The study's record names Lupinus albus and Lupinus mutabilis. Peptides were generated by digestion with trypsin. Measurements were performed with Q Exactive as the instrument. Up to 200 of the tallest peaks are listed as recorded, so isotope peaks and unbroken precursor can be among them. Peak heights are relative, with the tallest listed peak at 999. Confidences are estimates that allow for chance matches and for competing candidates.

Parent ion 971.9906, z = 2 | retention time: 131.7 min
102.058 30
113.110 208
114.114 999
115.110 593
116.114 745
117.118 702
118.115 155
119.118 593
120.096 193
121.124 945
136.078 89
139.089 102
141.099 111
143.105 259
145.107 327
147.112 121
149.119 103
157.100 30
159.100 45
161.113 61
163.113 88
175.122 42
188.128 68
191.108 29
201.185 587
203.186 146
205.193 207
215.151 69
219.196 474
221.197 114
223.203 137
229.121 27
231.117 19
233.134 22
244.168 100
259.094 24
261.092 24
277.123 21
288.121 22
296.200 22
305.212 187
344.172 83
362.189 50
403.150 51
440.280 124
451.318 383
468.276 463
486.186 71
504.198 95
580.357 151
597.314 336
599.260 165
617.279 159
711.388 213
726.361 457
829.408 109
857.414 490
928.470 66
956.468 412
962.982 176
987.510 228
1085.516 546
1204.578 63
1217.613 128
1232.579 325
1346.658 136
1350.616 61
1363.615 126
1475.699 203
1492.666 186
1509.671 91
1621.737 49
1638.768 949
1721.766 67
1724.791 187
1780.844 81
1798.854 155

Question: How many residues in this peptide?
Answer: 10 residues.

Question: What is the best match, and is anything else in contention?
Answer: [iTRAQ8plex]-YEEMVEFMEK[iTRAQ8plex]
Estimated confidence: 99%

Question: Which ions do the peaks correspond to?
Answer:
113.110: reporter
114.114: reporter
115.110: reporter
116.114: reporter
117.118: reporter
118.115: reporter
119.118: reporter
136.078: imm Y
231.117: internal MV
259.094: internal EE
261.092: internal EM
305.212: intact tag
440.280: a1
451.318: y1
468.276: b1
580.357: y2
597.314: b2
711.388: y3
726.361: b3
928.470: a5
956.468: b5
962.982: precursor-H2O^2
987.510: y5
1085.516: b6
1204.578: a7
1217.613: y7
1232.579: b7
1346.658: y8
1363.615: b8
1475.699: y9
1492.666: b9

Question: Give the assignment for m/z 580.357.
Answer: The peak at m/z 580.357 is y2: the last 2 residues (EK), charge 1+.

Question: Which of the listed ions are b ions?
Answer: b1, b2, b3, b5, b6, b7, b8 and b9.

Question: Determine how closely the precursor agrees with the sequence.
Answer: Taking 971.9911 as the calculated m/z, the error equals -0.6 ppm.

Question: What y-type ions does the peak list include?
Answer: y1, y2, y3, y5, y7, y8 and y9.